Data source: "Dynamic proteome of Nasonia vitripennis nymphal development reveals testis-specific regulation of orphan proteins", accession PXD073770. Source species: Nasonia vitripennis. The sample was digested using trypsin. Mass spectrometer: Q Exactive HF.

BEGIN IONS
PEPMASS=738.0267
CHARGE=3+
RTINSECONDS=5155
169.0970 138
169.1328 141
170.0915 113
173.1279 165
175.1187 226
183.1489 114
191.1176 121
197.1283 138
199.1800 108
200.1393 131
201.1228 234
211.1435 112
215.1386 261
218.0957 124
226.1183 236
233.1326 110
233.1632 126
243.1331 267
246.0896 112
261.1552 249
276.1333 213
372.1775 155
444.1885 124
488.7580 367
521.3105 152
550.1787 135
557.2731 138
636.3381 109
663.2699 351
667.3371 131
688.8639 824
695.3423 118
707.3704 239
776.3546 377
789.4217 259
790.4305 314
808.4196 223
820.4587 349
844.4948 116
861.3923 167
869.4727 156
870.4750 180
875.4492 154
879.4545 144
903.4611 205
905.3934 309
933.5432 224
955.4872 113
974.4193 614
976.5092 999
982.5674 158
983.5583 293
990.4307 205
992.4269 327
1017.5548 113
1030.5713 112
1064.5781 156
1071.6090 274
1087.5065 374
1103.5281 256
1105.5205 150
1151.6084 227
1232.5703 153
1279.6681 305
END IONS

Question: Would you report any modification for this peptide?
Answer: Yes. Modification list: cyclisation to pyroglutamate on the N-terminus.

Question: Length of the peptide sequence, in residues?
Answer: Its length is 19 residues.

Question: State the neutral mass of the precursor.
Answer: By the relation M = (m/z − 1.00728) × 3, M is 2211.058 Da.

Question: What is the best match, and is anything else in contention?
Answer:
- (-17.03)-QADHDLIESLMPAIQQEYK - 0.99

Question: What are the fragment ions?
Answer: 695.3423 y5, 808.4196 y6, 879.4545 y7, 976.5092 y8, 488.7580 y8++, 663.2699 b6, 776.3546 b7, 905.3934 b8, 992.4269 b9, 1105.5205 b10, 974.4193 b9-H2O, 1087.5065 b10-H2O, 667.3371 PAIQQE internal
Another precursor seems to contribute: VPGASMILADLFNK, 2+, precursor 738.40. Ions: 197.1283 b2, 261.1552 y2, 521.3105 y4, 636.3381 y5, 707.3704 y6, 820.4587 y7, 933.5432 y8, 955.4872 b10, 1064.5781 y9, 1151.6084 y10, 1279.6681 y12